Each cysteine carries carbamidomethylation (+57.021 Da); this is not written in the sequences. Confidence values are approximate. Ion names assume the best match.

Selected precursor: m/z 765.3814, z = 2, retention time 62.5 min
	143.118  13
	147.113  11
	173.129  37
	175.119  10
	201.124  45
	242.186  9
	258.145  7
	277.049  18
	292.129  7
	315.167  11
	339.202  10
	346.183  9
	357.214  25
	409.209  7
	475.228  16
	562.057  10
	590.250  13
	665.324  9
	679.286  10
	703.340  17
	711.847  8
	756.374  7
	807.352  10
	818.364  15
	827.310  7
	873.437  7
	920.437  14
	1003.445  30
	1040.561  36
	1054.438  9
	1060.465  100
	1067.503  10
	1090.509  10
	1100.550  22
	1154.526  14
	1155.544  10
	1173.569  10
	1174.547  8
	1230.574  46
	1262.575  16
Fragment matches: a2+ 173.129, y1+ 175.119, b2+ 201.124, b4-H2O+ 339.202, y3+ 346.183, b4+ 357.214, y4+ 475.228, y5+ 590.250, y13++ 665.324, y6+ 703.340, precursor-H2O++ 756.374, y7+ 818.364, y9+ 1003.445, y10+ 1060.465, y11-H2O+ 1155.544, y12+ 1230.574
Possible identities: {"SLVGIGGQDLN[Deamidated]EGNR": 0.99}
Elemental formula: C62H104N20O25
Theoretical neutral mass: 1528.7481 Da
Error: +0.1 ppm
Cleavages seen: 11 of 14
Taxon: Homo sapiens

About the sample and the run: The sample material stems from Homo sapiens. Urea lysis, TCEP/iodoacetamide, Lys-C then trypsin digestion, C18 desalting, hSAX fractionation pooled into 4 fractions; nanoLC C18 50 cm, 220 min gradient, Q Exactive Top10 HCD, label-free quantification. Sample details: strain: NB4; material: cells; medium: RPMI-1640; method: label-free nanoLC-MS/MS, Q Exactive, Top10 HCD. Fragmented using HCD.